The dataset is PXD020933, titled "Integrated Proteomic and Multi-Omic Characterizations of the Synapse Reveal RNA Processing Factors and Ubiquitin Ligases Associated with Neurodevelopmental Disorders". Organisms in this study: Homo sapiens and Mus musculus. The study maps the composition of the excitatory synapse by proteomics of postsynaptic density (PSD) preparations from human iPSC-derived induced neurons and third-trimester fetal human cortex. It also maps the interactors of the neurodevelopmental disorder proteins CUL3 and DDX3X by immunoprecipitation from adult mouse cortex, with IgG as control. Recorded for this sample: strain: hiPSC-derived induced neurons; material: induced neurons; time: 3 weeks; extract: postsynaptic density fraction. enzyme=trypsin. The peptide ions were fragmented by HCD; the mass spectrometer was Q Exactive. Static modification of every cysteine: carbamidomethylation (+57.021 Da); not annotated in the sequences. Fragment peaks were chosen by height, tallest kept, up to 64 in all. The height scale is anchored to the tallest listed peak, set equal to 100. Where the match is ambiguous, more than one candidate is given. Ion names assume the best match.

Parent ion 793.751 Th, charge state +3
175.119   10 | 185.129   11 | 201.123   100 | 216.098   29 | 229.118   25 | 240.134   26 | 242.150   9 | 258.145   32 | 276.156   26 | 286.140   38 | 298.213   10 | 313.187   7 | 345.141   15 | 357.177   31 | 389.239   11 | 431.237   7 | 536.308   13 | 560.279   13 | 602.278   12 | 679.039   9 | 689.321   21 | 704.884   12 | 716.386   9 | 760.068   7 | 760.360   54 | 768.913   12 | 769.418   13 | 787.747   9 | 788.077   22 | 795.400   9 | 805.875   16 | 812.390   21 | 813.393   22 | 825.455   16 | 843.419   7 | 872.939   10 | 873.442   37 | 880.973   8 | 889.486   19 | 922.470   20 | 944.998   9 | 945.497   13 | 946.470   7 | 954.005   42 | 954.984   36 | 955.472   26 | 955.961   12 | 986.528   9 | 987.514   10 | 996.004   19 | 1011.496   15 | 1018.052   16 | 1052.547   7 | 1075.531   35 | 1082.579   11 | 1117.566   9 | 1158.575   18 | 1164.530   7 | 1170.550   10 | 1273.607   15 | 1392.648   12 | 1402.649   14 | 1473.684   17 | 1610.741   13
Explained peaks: y2 +EK at 276.156, y3 +I at 389.239, y4 +F at 536.308, y12^2 at 704.884, y13^2 +Q at 768.913, y14^2 +L at 825.455, y15^2 +Q at 889.486, y16^2 +E at 954.005, y17^2 +K at 1018.052, y17^3 at 679.039, y18^2 +E at 1082.579, y19^3 +N at 760.068, b2 +TN at 216.098, b3 +E at 345.141, b5 +KE at 602.278, b7 +QL at 843.419, b15^2 at 872.939, b16^2 +V at 922.470, b17^2 +F at 996.004, b18^2 +I at 1052.547, y2-H2O at 258.145, y15-NH3^2 at 880.973, y16-H2O^2 at 944.998, y16-NH3^2 at 945.497, parent-H2O^3 at 787.747, parent-NH3^3 at 788.077, y13^2 13C at 769.418
Sequence: TNEKEQLQGLNDRFAVFIEK
Posterior probability: 0.99
Modified residues: none
Calculated mass: 2378.2230 Da
Share of listed intensity explained: 36%
Measured neutral mass: 2378.231 Da
Residues whose order the peaks leave open: G9-A15, E19-K20